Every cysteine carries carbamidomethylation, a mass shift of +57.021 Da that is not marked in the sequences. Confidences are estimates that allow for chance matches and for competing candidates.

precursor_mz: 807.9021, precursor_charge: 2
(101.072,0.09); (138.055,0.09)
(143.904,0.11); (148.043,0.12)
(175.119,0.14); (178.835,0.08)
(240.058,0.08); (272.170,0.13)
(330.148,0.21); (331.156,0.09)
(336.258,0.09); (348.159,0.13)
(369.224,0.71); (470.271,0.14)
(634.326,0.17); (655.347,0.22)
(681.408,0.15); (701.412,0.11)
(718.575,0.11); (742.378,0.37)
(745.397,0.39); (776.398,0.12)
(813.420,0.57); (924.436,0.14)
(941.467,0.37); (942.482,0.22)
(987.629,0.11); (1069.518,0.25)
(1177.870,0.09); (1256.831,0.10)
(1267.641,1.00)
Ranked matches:
#1 LSM(+15.99)PTQQASGQTPPR [99%]
Mods: oxidation on M3; Formula: C66H111N21O24S; Mass error: +4.0 ppm; Intensity explained: 69%; Cleavages seen: 10 of 14; Protein: ETS-related transcription factor Elf-2 (ELF2, Q15723); Organism: Homo sapiens; Order taken from the database: L1-M3, P4-T5, G10-Q11
Fragment ions:
- 175.12: y1
- 272.17: y2
- 369.22: y3
- 470.27: y4
- 655.35: y6
- 742.38: y7
- 813.42: y8
- 941.47: y9
- 1069.52: y10
- 1267.64: y12
- 634.33: y12^2
- 348.16: b3
- 924.44: y9-NH3
- 330.15: b3-H2O
- 101.07: Imm-Q

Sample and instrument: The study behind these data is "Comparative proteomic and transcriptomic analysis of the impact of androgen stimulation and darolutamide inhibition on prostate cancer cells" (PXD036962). The sample is from Homo sapiens. Sample conditions: strain: VCaP; material: prostate cancer cell line. Digestion of the proteins employed trypsin. Mass spectrometer Q Exactive Plus, fragmentation HCD.